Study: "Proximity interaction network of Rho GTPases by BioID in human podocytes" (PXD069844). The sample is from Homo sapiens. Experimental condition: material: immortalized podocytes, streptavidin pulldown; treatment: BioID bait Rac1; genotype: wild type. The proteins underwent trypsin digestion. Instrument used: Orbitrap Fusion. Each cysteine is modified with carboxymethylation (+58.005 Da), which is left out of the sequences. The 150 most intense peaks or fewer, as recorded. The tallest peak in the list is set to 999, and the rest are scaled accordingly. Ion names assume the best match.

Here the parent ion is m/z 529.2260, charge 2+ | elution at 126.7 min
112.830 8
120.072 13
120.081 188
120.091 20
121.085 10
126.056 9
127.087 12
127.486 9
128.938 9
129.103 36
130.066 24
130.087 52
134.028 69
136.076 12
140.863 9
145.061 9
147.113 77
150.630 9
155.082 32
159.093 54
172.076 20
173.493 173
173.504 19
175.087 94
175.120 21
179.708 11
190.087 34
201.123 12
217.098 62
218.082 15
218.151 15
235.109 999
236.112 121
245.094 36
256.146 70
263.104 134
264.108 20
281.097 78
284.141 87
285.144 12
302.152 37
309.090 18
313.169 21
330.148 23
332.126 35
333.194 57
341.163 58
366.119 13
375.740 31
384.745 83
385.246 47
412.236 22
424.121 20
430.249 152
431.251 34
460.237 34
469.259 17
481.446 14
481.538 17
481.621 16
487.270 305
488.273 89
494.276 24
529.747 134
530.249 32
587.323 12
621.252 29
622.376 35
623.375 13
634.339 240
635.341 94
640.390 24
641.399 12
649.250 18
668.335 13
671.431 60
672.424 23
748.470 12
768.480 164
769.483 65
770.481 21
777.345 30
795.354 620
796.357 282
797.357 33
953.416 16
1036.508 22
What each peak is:
y(1) +K 147.113
y(2) +W 333.194
y(3) +P 430.249
y(4) +G 487.270
y(5) +F 634.339
y(6) +C 795.354
b(2) +DF 263.104
b(3) +C 424.121
y(1)-H2O 129.103
y(1)-NH3 130.087
y(3)-H2O 412.236
y(4)-H2O 469.259
b(2)-H2O 245.094
a(2) 235.109
internal GP-CO 127.087
internal GP 155.082
internal PW-CO 256.146
internal FC-CO 281.097
internal PW 284.141
internal FGP 302.152
internal FC 309.090
internal GPW 341.163
imm F 120.081
imm W 159.093
imm F isotope 121.085
a(2) isotope 236.112
b(2) isotope 264.108
internal PW isotope 285.144
y(3) isotope 431.251
y(4) isotope 488.273
y(5) isotope 635.341
y(6) isotope 796.357
y(6) 2nd isotope 797.357
Candidate: DFCFGPWK (confident)
Modifications: only the fixed ones | Elemental formula: C51H64N10O13S | Theoretical neutral mass: 1056.4375 Da | Error: -0.1 ppm | Explained intensity: 70% | Cleavages seen: 6 of 7 | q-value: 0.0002 | Observed mass: 1056.437 Da | Stretches of unproven order: D1-F2